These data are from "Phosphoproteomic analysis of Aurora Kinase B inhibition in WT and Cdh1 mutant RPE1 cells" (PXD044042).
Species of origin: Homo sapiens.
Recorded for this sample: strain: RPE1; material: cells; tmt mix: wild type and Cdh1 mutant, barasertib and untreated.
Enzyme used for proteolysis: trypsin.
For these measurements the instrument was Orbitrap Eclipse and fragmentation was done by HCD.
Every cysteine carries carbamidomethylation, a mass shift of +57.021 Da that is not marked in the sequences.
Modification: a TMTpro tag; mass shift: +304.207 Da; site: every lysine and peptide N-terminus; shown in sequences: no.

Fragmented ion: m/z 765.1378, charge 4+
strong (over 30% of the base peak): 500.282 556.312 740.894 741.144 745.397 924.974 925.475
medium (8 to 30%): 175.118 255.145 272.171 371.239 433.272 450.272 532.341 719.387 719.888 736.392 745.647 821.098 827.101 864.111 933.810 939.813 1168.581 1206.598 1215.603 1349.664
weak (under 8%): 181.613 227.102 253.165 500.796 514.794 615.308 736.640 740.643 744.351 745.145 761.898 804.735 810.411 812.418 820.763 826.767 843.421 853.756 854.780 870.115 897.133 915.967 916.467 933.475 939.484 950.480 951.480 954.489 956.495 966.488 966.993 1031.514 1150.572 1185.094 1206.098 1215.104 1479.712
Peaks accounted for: y1 +R = 175.118; y2 +P = 272.171; y3 +V = 371.239; y4 +E = 500.282; y5 +D = 615.308; y6 +E = 744.351; y7 +V = 843.421; y10 +PEV = 1168.581; y12^2+ +LR = 719.387; y14^2+ +GE = 812.418; y16^2+ +PQ = 924.974; b1 +Q = 433.272; b2 +V = 532.341; b6^2+ = 450.272; b7^2+ +E = 514.794; y2-NH3 = 255.145; y10-H2O = 1150.572; y16-H2O^2+ = 915.967; y16-NH3^2+ = 916.467; y17-H3PO4^2+ = 966.488; b8-H3PO4^2+ = 556.312; b12-H3PO4^2+ = 761.898; precursor-H3PO4^4+ = 740.643; int(PE) = 227.102; y12^2+ M+1 = 719.888; y16^2+ M+1 = 925.475; y17-H3PO4^2+ M+1 = 966.993
Best candidate: QVPGGRET[+79.9663]PQGELRPEVVEDEVPR
Confidence: firm, 99%
Molecular formula: C121[13C]7H211N36[15N]2O46P
Source protein: SH3 domain-binding protein 5-like (SH3BP5L, Q7L8J4)